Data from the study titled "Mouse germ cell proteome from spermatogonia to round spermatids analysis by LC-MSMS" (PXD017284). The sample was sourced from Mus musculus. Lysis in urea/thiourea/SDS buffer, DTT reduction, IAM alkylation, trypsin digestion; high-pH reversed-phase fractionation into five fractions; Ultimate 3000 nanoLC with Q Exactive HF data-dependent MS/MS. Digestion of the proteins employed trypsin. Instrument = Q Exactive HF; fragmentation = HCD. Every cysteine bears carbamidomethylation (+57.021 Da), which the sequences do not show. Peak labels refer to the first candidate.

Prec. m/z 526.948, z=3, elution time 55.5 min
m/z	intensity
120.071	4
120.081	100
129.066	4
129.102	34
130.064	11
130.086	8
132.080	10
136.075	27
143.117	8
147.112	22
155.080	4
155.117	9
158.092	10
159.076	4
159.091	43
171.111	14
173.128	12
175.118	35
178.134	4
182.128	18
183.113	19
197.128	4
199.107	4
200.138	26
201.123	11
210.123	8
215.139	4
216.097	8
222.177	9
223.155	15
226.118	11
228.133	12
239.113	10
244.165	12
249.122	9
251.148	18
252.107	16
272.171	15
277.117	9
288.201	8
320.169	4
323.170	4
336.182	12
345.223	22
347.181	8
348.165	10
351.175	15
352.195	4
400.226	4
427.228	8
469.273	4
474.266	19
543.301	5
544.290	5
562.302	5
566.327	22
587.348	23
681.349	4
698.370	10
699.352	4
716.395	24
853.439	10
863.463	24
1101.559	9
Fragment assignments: imm F at 120.081, internal GL-CO at 143.117, y1-NH3 at 158.092, internal GL at 171.111, y1 at 175.118, internal LT-H2O at 197.128, a2 at 200.138, b2-H2O at 210.123, internal LT at 215.139, internal HL-CO at 223.155, b2 at 228.133, internal TH at 239.113, internal FE-CO at 249.122, internal HL at 251.148, internal FE at 277.117, y2 at 288.201, y3 at 345.223, b3-H2O at 347.181, b3-NH3 at 348.165, internal HLT at 352.195, y4 at 474.266, b9-H2O++ at 544.290, b5-NH3 at 562.302, y5 at 587.348, b6-H2O at 698.370, b6-NH3 at 699.352, y9 at 1101.559
Suggested sequence: QVHLTHFELEGLR
Est. probability: 99%
Theoretical neutral mass: 1577.8314 Da
Explained intensity: 47%
Bond coverage: 7 of 12
Protein: Lysine-specific demethylase 2A (Kdm2a, P59997)
Residues: 450-462
Measured neutral mass: 1577.822 Da
Order not fixed by the main ion series: Q1-V2, H3-L4, T5-E8